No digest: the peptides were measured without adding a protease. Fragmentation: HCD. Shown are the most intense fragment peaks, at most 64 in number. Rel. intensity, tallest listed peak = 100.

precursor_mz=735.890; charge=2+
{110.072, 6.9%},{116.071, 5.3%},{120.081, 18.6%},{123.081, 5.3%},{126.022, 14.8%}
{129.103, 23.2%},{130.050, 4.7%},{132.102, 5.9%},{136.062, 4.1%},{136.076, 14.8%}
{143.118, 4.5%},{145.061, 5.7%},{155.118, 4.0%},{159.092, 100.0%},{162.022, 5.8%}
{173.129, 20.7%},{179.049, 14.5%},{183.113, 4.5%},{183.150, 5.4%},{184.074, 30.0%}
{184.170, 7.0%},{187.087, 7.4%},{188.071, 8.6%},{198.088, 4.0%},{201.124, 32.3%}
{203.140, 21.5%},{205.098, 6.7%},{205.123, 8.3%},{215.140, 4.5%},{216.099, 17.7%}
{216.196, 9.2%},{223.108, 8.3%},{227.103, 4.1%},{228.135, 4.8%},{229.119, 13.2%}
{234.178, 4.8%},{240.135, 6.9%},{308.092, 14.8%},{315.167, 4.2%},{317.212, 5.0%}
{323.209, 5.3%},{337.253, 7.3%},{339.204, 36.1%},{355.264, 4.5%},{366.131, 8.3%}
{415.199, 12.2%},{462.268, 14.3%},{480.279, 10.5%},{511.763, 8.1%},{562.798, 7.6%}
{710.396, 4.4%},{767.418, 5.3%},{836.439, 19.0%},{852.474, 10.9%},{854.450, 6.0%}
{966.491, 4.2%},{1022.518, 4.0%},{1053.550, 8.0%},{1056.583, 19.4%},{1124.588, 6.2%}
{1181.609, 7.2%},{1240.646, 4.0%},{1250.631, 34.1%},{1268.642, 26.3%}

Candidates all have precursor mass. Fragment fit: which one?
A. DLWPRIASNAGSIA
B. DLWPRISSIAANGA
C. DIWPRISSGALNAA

Candidate A, DLWPRIASNAGSIA.

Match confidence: 99%
Annotated peaks: y2 at 203.140, y11 at 1056.583, b2 at 229.119, b3 at 415.199, b7 at 852.474, b9 at 1053.550, b10 at 1124.588, b10++ at 562.798, b11 at 1181.609, b12 at 1268.642, b12-H2O at 1250.631, a2 at 201.124, a12 at 1240.646, int. AGS-H2O at 198.088, int. AGS at 216.099, Imm-W at 159.092